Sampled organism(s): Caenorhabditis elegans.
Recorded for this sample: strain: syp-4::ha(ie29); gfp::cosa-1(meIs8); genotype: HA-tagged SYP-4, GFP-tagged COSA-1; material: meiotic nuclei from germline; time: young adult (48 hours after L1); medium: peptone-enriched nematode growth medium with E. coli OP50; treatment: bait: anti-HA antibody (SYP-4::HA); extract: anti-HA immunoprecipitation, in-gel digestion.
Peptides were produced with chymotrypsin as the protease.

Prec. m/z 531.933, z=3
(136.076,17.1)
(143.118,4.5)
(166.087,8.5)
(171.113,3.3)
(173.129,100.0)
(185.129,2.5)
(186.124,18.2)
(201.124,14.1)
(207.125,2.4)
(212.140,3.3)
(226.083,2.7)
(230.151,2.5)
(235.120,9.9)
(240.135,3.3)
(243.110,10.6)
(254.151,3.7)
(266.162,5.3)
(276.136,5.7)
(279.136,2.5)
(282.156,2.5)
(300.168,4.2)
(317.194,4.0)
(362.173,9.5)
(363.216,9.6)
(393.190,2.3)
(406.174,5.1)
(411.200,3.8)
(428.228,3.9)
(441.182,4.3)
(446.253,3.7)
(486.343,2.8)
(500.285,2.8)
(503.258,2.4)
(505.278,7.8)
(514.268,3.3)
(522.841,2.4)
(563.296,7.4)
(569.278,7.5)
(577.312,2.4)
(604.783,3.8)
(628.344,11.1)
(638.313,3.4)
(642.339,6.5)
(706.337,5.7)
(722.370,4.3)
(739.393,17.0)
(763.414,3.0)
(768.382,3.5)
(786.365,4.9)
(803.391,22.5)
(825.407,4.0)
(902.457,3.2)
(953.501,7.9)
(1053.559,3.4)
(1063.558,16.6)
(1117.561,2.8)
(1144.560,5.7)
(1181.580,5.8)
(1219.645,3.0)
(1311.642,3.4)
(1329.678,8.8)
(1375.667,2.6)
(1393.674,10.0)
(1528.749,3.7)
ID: SLGKNQYPHKM(+15.99)QF
Probability: 99%
PTMs: oxidation on M11
Matched intensity: 74%
Organism: Caenorhabditis elegans
Measured neutral mass: 1592.777 Da
Stretches of unproven order: S1-L2, G3-K4, M11-Q12
Marked peaks:
- a(2), 173.13
- y(6), 803.39
- internal-GK, 186.12
- immonium Y, 136.08
- y(6)-CH4SO, 739.39
- b(2), 201.12
- b(6), 628.34
- internal-NQ, 243.11
- y(11), 1393.67
- internal-PH, 235.12
- internal-PHK, 363.22
- y(11)-CH4SO, 1329.68
- y(1), 166.09
- y(4)-CH4SO, 505.28
- y(4), 569.28
- y(5)-CH4SO, 642.34
- y(5), 706.34
- y(9)-CH4SO, 1144.56
- y(2)-H2O, 276.14
- internal-HK, 266.16
- internal-NQY, 406.17
- y(6)-NH3, 786.37
- internal-LG-CO, 143.12
- y(3), 441.18
- internal-GKN, 300.17
- internal-GKNQ, 428.23
- y(9) 2+, 604.78
- internal-PHKM(+15.99)Q, 638.31
- internal-LG, 171.11
- b(3)-H2O, 240.14
- y(7)-CH4SO, 902.46
- b(5), 500.29
- a(3), 230.15
- b(10) 2+, 577.31
- internal-PH-CO, 207.13